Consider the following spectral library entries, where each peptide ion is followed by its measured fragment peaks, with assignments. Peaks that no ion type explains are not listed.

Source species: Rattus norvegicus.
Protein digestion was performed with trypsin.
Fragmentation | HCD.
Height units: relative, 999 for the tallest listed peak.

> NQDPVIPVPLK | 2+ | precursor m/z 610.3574
129.102;81 = y1-18
130.087;54 = y1-17
147.113;153 = y1
169.134;52 = internal PV-28
197.129;84 = internal PV
226.083;375 = b2-17
243.109;612 = b2
244.091;110 = internal QD
310.212;59 = internal PVI
341.109;212 = b3-17
357.250;544 = y3
358.136;360 = b3
407.264;51 = internal PVIP
431.791;124 = y8^2
506.333;55 = internal PVIPV
544.328;50 = y10-18^2
553.372;578 = y5
666.457;140 = y6
667.347;45 = b6
765.521;75 = y7
862.577;999 = y8
977.604;541 = y9
Estimated confidence: secure, 99%

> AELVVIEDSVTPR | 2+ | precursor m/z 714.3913
102.055;227 = imm. E
173.093;112 = a2
175.119;69 = y1
185.165;146 = internal LV-28
201.087;555 = b2
213.160;133 = internal LV
272.172;214 = y2
286.176;69 = a3
312.229;85 = internal LVV
314.171;935 = b3
342.203;76 = internal ELV
373.220;190 = y3
385.245;219 = a4
413.239;613 = b4
512.309;229 = b5
559.320;209 = y5
674.349;222 = y6
803.389;548 = y7
916.475;999 = y8
1015.543;992 = y9
1114.613;264 = y10
Estimated confidence: secure, 99%

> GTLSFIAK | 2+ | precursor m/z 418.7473
120.081;177 = imm. F
129.103;207 = y1-18
130.086;84 = y1-17
131.082;545 = a2
141.066;105 = b2-18
147.113;185 = y1
159.077;401 = b2
218.151;329 = y2
254.151;168 = b3-18
330.180;85 = internal LSF-18
331.235;190 = y3
339.713;96 = y6^2
348.192;178 = internal LSF
409.743;294 = precursor-18^2
478.302;229 = y4
565.335;999 = y5
660.409;45 = y6-18
678.420;890 = y6
Estimated confidence: secure, 99%

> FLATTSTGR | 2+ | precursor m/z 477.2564
120.081;616 = imm. F
175.119;87 = y1
185.093;19 = internal TT-18
185.129;17 = internal LA
203.103;120 = internal TT
233.165;745 = a2
261.160;375 = b2
332.198;47 = b3
333.191;21 = y3
338.175;59 = y7-18^2
394.716;39 = y8-18^2
420.220;71 = y4
468.256;22 = precursor-18^2
521.268;180 = y5
622.314;311 = y6
675.338;85 = y7-18
693.351;999 = y7
806.437;68 = y8
Estimated confidence: secure, 99%